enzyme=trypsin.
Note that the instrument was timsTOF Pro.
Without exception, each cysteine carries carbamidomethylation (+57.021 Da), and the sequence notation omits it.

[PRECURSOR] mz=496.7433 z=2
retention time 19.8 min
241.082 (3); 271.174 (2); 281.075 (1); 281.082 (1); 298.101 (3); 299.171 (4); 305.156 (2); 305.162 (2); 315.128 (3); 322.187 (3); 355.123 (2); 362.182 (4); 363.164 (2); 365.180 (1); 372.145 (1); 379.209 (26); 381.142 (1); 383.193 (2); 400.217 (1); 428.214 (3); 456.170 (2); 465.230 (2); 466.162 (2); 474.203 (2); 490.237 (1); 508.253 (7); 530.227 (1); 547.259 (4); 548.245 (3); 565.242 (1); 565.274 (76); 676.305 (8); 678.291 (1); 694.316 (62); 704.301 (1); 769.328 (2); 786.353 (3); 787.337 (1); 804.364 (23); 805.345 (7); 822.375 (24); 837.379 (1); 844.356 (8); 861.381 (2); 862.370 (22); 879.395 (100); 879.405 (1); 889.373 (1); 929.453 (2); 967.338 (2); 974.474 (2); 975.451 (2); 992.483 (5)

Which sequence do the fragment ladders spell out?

Precursor at m/z 496.7433 and 2+, hence neutral mass 991.472 Da.

With water plus a proton (19.018) as the starting point, the y ladder from the C-terminus reads:
y2 322.187: +303.169 = maybe F + R; order not shown
y3 379.209: +57.022 = G
y4 508.253: +129.044 = E
y5 565.274: +57.021 = G
y6 694.316: +129.042 = E
y7 822.375: +128.059 = Q
y8 879.395: +57.020 = G
Spacing between the final y ion and MH+: 113.08 = L/I

Here is the b series, read from the N-terminus and starting from a proton (1.007):
b(n) 299.171: +298.164 = a gap that this step does not resolve
b(n) 428.214: +129.043 = E

That gives LGQEGEG(303.169 Da); these steps do not settle the rest. Leu and Ile weigh the same, so both are written L.

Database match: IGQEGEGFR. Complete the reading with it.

303.169: FR, 303.170 by calculation
Total: 991.472 Da calculated, 991.472 Da from the precursor.

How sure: 99%
Annotation: 879.395 [y8], 565.274 [y5], 694.316 [y6], 379.209 [y3], 822.375 [y7], 804.364 [y7-H2O], 862.370 [y8-NH3], 676.305 [y6-H2O], 508.253 [y4], 805.345 [y7-NH3], 992.483 [prec], 299.171 [b3], 362.182 [y3-NH3], 547.259 [y5-H2O], 548.245 [y5-NH3], 428.214 [b4], 322.187 [y2], 315.128 [GQE internal], 305.162 [y2-NH3], 271.174 [a3], 861.381 [y8-H2O], 400.217 [a4], 490.237 [y4-H2O]